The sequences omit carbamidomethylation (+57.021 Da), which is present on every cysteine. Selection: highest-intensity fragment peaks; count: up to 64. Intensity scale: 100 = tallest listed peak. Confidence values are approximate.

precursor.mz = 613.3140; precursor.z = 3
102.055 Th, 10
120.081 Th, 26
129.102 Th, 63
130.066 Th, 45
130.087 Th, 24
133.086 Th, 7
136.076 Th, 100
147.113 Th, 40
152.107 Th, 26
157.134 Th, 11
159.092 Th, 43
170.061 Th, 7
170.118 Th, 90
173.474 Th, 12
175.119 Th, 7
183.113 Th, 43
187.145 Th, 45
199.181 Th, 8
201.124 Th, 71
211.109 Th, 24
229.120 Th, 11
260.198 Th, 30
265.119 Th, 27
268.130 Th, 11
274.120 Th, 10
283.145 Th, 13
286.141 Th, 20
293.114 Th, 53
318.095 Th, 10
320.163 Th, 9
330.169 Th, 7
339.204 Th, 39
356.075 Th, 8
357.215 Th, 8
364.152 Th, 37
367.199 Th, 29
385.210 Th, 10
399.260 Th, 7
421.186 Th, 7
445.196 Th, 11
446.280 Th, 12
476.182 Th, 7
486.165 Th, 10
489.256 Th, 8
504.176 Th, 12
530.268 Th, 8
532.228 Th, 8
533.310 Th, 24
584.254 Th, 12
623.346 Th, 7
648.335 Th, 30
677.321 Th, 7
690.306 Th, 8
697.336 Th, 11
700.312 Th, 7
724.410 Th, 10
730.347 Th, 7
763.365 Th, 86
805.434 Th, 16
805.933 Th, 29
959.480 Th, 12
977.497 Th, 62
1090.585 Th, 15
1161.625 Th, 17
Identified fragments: 147.113 [y1 +K] | 260.198 [y2 +L] | 446.280 [y3 +W] | 533.310 [y4 +S] | 648.335 [y5 +D] | 763.365 [y6 +D] | 977.497 [y7 +K[hydroxyisobutyryl]] | 489.256 [y7^2] | 1090.585 [y8 +L] | 1161.625 [y9 +A] | 229.120 [b2 +EV] | 286.141 [b3 +G] | 385.210 [b4 +V] | 677.321 [b6 +YE] | 129.102 [y1-H2O] | 130.087 [y1-NH3] | 959.480 [y7-H2O] | 211.109 [b2-H2O] | 268.130 [b3-H2O] | 367.199 [b4-H2O] | 530.268 [b5-H2O] | 730.347 [b7-H2O] | 102.055 [a1] | 201.124 [a2] | 357.215 [a4] | 265.119 [internal YE-CO] | 274.120 [internal SW] | 293.114 [internal YE] | 318.095 [internal DDS] | 320.163 [internal GVY] | 330.169 [internal K[hydroxyisobutyryl]D] | 364.152 [internal YEA] | 399.260 [internal ALK[hydroxyisobutyryl]] | 445.196 [internal K[hydroxyisobutyryl]DD] | 504.176 [internal DDSW] | 532.228 [internal K[hydroxyisobutyryl]DDS] | 136.076 [immonium Y] | 159.092 [immonium W]
First choice: EVGVYEALK[hydroxyisobutyryl]DDSWLK - 0.90
Modified residues: hydroxyisobutyrylation on K9
Molecular formula: C84H128N18O28
Monoisotopic mass: 1836.9145 Da
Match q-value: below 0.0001
Protein match: Malate dehydrogenase, cytoplasmic (Mdh1, P14152)
Location: 206-220
Species: Mus musculus

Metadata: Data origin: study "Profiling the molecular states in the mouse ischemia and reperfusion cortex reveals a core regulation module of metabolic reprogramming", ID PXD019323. Organism: Mus musculus. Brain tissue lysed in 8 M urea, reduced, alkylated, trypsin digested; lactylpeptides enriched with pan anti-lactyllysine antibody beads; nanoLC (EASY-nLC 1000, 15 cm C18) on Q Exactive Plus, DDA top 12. Proteolytic enzyme: trypsin. Spectra from Q Exactive Plus, fragmentation method HCD.